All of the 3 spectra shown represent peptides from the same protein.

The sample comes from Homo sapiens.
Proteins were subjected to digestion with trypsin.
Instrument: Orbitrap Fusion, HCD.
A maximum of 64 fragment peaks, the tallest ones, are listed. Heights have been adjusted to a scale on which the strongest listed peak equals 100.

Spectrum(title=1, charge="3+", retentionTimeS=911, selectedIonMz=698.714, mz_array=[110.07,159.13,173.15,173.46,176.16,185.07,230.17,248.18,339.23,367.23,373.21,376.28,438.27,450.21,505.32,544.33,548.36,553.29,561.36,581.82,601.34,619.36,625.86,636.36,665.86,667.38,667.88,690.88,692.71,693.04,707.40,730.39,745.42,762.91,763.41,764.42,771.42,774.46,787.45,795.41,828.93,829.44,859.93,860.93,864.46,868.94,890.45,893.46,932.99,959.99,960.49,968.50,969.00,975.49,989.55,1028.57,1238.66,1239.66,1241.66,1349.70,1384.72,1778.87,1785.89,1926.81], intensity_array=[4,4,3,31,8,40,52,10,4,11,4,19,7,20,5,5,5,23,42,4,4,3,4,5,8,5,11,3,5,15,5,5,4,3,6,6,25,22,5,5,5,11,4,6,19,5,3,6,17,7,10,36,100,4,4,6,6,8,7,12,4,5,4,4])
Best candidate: [TMT6plex]-HADQYK[TMT6plex]EQMEK[TMT6plex] - 99%
Peak assignments:
230.17  whole tag
771.42  y(8)++
553.29  b(3)
864.46  y(10)++
376.28  y(1)
693.04  precursor-NH3+++
367.23  b(1)
665.86  b(7)++
438.27  b(2)
893.46  y(5)
764.42  y(4)
763.41  y(8)-NH3++ M+1
692.71  precursor-H2O+++
636.36  y(3)
505.32  y(2)
828.93  y(9)++
707.40  y(7)++
795.41  b(9)++
339.23  a(1)
859.93  b(10)++
625.86  y(6)++
601.34  b(6)++
110.07  H immonium
762.91  y(8)-NH3++

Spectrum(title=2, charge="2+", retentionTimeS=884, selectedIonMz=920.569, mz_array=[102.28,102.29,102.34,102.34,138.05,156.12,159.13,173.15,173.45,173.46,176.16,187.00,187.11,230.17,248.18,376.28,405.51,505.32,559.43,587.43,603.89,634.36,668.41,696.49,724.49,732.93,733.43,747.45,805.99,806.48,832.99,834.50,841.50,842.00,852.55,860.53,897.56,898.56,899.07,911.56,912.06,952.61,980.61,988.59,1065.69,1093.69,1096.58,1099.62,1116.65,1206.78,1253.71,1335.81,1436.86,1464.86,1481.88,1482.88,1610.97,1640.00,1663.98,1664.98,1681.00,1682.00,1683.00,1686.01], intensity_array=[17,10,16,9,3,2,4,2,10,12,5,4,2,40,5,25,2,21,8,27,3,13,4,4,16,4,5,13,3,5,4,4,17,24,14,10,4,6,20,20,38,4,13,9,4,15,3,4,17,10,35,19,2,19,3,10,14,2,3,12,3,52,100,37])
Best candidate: [TMT6plex]-K[TMT6plex]HQQLLEEK[TMT6plex] - 99%
Peak assignments:
230.17  whole tag
912.06  precursor-NH3++
1253.71  y(8)
587.43  b(1)
376.28  y(1)
505.32  y(2)
911.56  precursor-H2O++
1335.81  b(7)
1464.86  b(8)
1116.65  y(7)
724.49  b(2)
1093.69  b(5)
852.55  b(3)
980.61  b(4)
634.36  y(3)
747.45  y(4)
860.53  y(5)
1206.78  b(6)
988.59  y(6)
559.43  a(1)
733.43  b(8)++ M+1
732.93  b(8)++
1065.69  a(5)
1099.62  y(7)-NH3
668.41  b(7)++
696.49  a(2)
952.61  a(4)
603.89  b(6)++
1436.86  a(8)

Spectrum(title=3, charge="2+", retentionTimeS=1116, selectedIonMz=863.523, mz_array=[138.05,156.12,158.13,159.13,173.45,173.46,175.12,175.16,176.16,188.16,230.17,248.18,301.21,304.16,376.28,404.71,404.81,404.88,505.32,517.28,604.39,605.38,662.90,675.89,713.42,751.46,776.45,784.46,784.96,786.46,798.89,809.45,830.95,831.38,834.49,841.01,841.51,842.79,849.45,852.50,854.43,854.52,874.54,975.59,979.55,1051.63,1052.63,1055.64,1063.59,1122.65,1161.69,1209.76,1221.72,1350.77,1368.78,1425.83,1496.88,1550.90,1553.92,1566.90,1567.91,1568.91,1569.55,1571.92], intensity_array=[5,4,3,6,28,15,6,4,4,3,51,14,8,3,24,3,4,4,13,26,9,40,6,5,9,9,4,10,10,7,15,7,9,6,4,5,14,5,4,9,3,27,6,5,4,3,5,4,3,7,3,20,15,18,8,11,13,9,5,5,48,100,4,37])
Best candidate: [TMT6plex]-ATDK[TMT6plex]TFVEK[TMT6plex] - 99%
Peak assignments:
230.17  whole tag
605.38  y(6)++
854.52  precursor-H2O++
517.28  b(3)
376.28  y(1)
1209.76  y(6)
1350.77  b(8)
1221.72  b(7)
505.32  y(2)
1425.83  y(8)
852.50  y(5)
713.42  y(8)++
604.39  y(3)
751.46  y(4)
301.21  b(1)
1122.65  b(6)
874.54  b(4)
662.90  y(7)++
675.89  b(8)++
975.59  b(5)
834.49  y(5)-H2O

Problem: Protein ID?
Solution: Myosin-10 (MYH10, P35580).